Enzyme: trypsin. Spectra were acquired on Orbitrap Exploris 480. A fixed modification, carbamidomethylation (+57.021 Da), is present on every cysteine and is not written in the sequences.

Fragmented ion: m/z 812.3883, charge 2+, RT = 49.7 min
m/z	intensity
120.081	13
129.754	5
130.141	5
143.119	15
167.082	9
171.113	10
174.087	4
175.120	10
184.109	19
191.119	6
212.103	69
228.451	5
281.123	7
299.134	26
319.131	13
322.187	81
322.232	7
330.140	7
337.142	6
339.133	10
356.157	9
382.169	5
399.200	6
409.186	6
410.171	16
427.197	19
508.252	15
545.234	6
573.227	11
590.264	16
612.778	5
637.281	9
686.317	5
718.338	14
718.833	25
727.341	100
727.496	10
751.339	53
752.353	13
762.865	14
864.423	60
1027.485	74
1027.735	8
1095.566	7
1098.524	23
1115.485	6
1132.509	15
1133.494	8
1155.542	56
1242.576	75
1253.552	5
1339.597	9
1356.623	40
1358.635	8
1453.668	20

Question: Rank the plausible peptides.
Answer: VAPNSGAYLNEADFR
Match confidence: confident
Other possibilities: none

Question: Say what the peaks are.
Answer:
m/z 175.120: y1+
m/z 322.187: y2+
m/z 508.252: y4+
m/z 751.339: y6+
m/z 864.423: y7+
m/z 1027.485: y8+
m/z 1098.524: y9+
m/z 1155.542: y10+
m/z 1242.576: y11+
m/z 1356.623: y12+
m/z 1453.668: y13+
m/z 727.341: y13++
m/z 762.865: y14++
m/z 171.113: b2+
m/z 1339.597: y12-NH3+
m/z 718.338: y13-H2O++
m/z 718.833: y13-NH3++
m/z 143.119: a2+
m/z 184.109: int. PN-CO
m/z 212.103: int. PN
m/z 281.123: int. PNS-H2O
m/z 299.134: int. PNS
m/z 330.140: int. NSGA
m/z 356.157: int. PNSG
m/z 427.197: int. PNSGA
m/z 120.081: immonium F